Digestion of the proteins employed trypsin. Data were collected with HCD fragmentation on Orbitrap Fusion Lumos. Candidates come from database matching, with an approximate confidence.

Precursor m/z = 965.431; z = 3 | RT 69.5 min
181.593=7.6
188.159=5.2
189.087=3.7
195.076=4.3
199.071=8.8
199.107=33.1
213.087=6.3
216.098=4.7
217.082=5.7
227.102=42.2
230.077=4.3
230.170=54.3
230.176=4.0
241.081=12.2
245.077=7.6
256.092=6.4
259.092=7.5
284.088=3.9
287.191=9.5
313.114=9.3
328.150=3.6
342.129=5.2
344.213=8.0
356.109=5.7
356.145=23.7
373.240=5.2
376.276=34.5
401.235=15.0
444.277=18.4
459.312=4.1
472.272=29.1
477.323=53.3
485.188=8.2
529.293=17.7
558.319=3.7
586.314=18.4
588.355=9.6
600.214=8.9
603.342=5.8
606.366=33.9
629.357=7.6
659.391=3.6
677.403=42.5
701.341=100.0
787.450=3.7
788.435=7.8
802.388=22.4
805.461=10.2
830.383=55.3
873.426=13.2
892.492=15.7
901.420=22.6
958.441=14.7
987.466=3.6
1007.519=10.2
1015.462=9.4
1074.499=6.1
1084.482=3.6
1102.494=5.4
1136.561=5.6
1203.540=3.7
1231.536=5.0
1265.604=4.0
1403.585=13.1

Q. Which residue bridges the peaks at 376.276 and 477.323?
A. Observed 101.047, residue mass 101.048, matched to threonine (T).

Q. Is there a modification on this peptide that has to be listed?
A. Yes, it has a TMT 6/10/11-plex tag on the N-terminus and a TMT 6/10/11-plex tag on K26.

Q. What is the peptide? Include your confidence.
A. (tmt)-GGGAGGDEAGGSEGDPEEEDSQAETK(tmt)
Match probability: 99%
Not ruled out: none

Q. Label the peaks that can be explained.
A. 189.087 [internal SE-CO]; 199.071 [internal SE-H2O]; 199.107 [internal PE-CO]; 213.087 [internal DP]; 216.098 [internal SQ]; 217.082 [internal SE]; 227.102 [internal PE]; 230.077 [internal GGD]; 230.170 [intact tag]; 241.081 [internal EE-H2O]; 245.077 [internal DE]; 259.092 [internal EE]; 287.191 [b1]; 342.129 [internal DPE]; 344.213 [b2]; 356.145 [internal PEE]; 373.240 [a3]; 376.276 [y1]; 401.235 [b3]; 444.277 [a4]; 459.312 [y2-H2O]; 472.272 [b4]; 477.323 [y2]; 485.188 [internal PEEE]; 529.293 [b5]; 558.319 [a6]; 586.314 [b6]; 588.355 [y3-H2O]; 600.214 [internal PEEED]; 606.366 [y3]; 659.391 [y4-H2O]; 677.403 [y4]; 701.341 [b7]; 787.450 [y5-H2O]; 788.435 [y5-NH3]; 802.388 [a8]; 805.461 [y5]; 830.383 [b8]; 873.426 [a9]; 892.492 [y6]; 901.420 [b9]; 958.441 [b10]; 987.466 [a11]; 1007.519 [y7]; 1015.462 [b11]; 1074.499 [a12]; 1084.482 [b12-H2O]; 1102.494 [b12]; 1136.561 [y8]; 1203.540 [a13]; 1231.536 [b13]; 1265.604 [y9]; 1403.585 [b15]

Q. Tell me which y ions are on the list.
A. y1, y2, y3, y4, y5, y6, y7, y8 and y9.

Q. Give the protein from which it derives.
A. Transforming, acidic coiled-coil containing protein 1 (TACC1, A0A0B8RVF7), residues 24 to 49.

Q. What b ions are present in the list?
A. b1, b2, b3, b4, b5, b6, b7, b8, b9, b10, b11, b12, b13 and b15.